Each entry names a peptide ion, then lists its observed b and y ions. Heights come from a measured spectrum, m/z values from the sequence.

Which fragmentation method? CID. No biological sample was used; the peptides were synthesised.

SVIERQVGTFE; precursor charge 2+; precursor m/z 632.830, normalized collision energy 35
- 187.108	54 b2+
- 300.192	145 b3+
- 418.717	54 y7++
- 429.234	164 b4+
- 483.238	36 y8++
- 539.780	999 y9++
- 552.266	418 y5+
- 589.314	18 y10++
- 713.394	182 b6+
- 836.426	527 y7+
- 965.469	490 y8+
- 1078.553	272 y9+

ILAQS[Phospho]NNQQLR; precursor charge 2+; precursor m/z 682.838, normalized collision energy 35
- 227.175	150 b2+
- 288.203	170 y2+
- 298.213	120 b3+
- 386.707	30 y6++
- 416.262	250 y3+
- 426.271	120 b4+
- 470.206	10 y7++
- 534.235	170 y8++
- 544.320	210 y4+
- 569.754	999 y9++
- 593.269	50 b5+
- 626.296	200 y10++
- 658.363	270 y5+
- 707.312	10 b6+
- 772.406	190 y6+
- 821.355	40 b7+
- 939.404	370 y7+
- 949.414	50 b8+
- 1067.463	30 y8+
- 1077.472	80 b9+
- 1138.500	250 y9+
- 1190.557	120 b10+

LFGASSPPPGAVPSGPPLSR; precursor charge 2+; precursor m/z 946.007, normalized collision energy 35
- 318.181	10 b3+
- 389.218	20 b4+
- 472.288	20 y4+
- 476.250	10 b5+
- 490.780	20 y10++
- 519.291	50 y11++
- 563.282	40 b6+
- 567.817	70 y12++
- 569.341	50 y5+
- 616.343	140 y13++
- 626.362	40 y6+
- 660.335	30 b7+
- 664.870	999 y14++
- 708.386	50 y15++
- 713.394	20 y7+
- 751.902	30 y16++
- 757.388	30 b8+
- 787.420	20 y17++
- 810.447	689 y8+
- 815.931	60 y18++
- 854.441	40 b9+
- 889.465	40 y19++
- 909.515	150 y9+
- 911.462	20 b10+
- 980.552	20 y10+
- 982.499	40 b11+
- 1037.574	20 y11+
- 1081.568	300 b12+
- 1134.627	90 y12+
- 1178.620	10 b13+
- 1231.679	160 y13+
- 1265.652	20 b14+
- 1322.674	40 b15+
- 1328.732	609 y14+
- 1415.764	60 y15+
- 1502.796	30 y16+
- 1516.779	20 b17+
- 1716.896	10 b19+

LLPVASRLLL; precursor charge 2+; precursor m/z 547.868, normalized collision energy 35
- 227.175	60 b2+
- 245.186	50 y2+
- 358.270	20 y3+
- 369.237	40 b7++
- 425.779	120 b8++
- 434.784	999 y8++
- 482.321	849 b9++
- 491.326	30 y9++
- 494.334	30 b5+
- 581.366	10 b6+
- 601.403	20 y5+
- 672.440	10 y6+
- 737.467	20 b7+
- 850.551	150 b8+
- 868.561	110 y8+
- 963.635	30 b9+

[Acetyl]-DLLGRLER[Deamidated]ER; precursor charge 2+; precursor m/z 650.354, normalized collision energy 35
- 271.129	40 b2+
- 304.162	60 y2+
- 384.213	40 b3+
- 458.752	30 y7++
- 461.247	40 y3+
- 498.777	20 b8++
- 515.294	30 y8++
- 563.299	300 b9++
- 571.836	999 y9++
- 590.289	20 y4+
- 597.336	40 b5+
- 703.373	20 y5+
- 839.462	100 b7+
- 916.496	20 y7+
- 996.547	10 b8+
- 1029.580	40 y8+
- 1125.590	50 b9+

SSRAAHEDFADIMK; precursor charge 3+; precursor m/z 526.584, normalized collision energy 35
- 278.153	60 y2+
- 305.656	290 b6++
- 331.172	10 b3+
- 362.689	20 y6++
- 370.178	270 b7++
- 391.237	260 y3+
- 402.210	20 b4+
- 427.691	430 b8++
- 473.247	90 b5+
- 501.225	140 b9++
- 506.264	80 y4+
- 536.744	80 b10++
- 553.253	40 y9++
- 577.301	110 y5+
- 594.257	999 b11++
- 610.306	200 b6+
- 624.290	20 y11++
- 650.799	350 b12++
- 702.340	30 y12++
- 716.320	140 b13++
- 724.370	190 y6+
- 739.348	30 b7+
- 839.397	250 y7+
- 854.375	20 b8+
- 968.439	150 y8+
- 1187.508	10 b11+

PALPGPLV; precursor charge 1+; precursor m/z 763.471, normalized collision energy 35
- 328.223	50 y3+
- 385.245	20 y4+
- 436.255	30 b5+
- 482.297	999 y5+
- 595.381	110 y6+
- 646.392	100 b7+

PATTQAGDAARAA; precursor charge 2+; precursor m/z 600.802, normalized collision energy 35
- 270.145	80 b3+
- 317.193	70 y3+
- 351.680	10 y8++
- 371.193	40 b4+
- 388.230	100 y4+
- 415.709	50 y9++
- 459.267	320 y5+
- 466.233	30 y10++
- 499.251	250 b5+
- 516.757	190 y11++
- 520.760	450 b11++
- 552.276	140 y12++
- 556.278	490 b12++
- 570.288	999 b6+
- 574.294	170 y6+
- 627.310	10 b7+
- 631.316	549 y7+
- 702.353	599 y8+
- 742.337	170 b8+
- 813.374	100 b9+
- 830.411	220 y9+
- 884.411	60 b10+
- 931.459	190 y10+
- 1032.507	290 y11+
- 1103.544	40 y12+

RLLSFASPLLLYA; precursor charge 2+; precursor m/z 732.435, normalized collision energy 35
- 253.118	110 y2+
- 366.202	40 y3+
- 383.277	20 b3+
- 470.309	10 b4+
- 479.286	20 y4+
- 493.295	30 b9++
- 549.837	270 b10++
- 592.370	80 y5+
- 606.379	719 b11++
- 617.377	30 b5+
- 688.414	999 b6+
- 689.423	150 y6+
- 775.446	120 b7+
- 776.455	80 y7+
- 985.583	70 b9+
- 1081.593	10 y10+
- 1098.667	230 b10+
- 1211.751	410 b11+

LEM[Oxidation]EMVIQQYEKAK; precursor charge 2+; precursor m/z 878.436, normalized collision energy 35
- 346.245	150 y3+
- 390.169	90 b3+
- 475.287	110 y4+
- 504.280	20 y8++
- 519.212	130 b4+
- 619.334	70 y10++
- 638.351	220 y5+
- 650.252	140 b5+
- 683.855	70 y11++
- 749.321	420 b6+
- 757.373	559 y12++
- 766.409	260 y6+
- 769.865	30 b12++
- 805.384	40 b13++
- 821.894	110 y13++
- 862.405	250 b7+
- 894.468	390 y7+
- 990.463	140 b8+
- 1007.552	999 y8+
- 1106.620	519 y9+
- 1118.522	70 b9+
- 1237.661	310 y10+
- 1281.585	70 b10+
- 1366.703	140 y11+
- 1410.628	120 b11+
- 1513.739	30 y12+
- 1538.723	40 b12+
- 1609.760	110 b13+

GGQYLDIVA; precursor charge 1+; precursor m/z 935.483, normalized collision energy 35
- 519.256	30 b5+
- 634.283	60 b6+
- 747.367	669 b7+
- 846.436	999 b8+

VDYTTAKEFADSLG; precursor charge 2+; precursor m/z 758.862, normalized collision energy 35
- 276.155	50 y3+
- 378.166	30 b3+
- 390.200	10 b7++
- 391.182	70 y4+
- 454.722	20 b8++
- 462.219	90 y5+
- 469.235	10 y9++
- 479.214	40 b4+
- 519.759	10 y10++
- 528.256	30 b9++
- 563.774	50 b10++
- 570.283	140 y11++
- 580.261	60 b5+
- 609.288	90 y6+
- 621.288	150 b11++
- 651.298	250 b6+
- 664.804	619 b12++
- 709.328	70 y13++
- 721.346	999 b13++
- 738.330	100 y7+
- 779.393	80 b7+
- 866.425	190 y8+
- 908.436	130 b8+
- 937.463	170 y9+
- 1038.510	120 y10+
- 1055.504	350 b9+
- 1126.542	360 b10+
- 1139.558	80 y11+
- 1241.568	220 b11+
- 1302.621	30 y12+
- 1328.600	200 b12+